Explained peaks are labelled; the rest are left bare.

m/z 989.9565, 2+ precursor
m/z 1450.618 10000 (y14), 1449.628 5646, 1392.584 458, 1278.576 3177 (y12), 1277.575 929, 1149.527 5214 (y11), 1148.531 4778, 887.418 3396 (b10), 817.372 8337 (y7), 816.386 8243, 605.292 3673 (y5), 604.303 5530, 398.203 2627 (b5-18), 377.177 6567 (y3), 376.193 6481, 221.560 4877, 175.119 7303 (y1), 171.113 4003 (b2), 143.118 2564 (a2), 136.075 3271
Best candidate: GLSTGLGDEGGFAPN[+0.9840]LDSN[+0.9840]R - leaning

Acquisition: Protein cleavage by trypsin. MS/MS acquired on Q Exactive.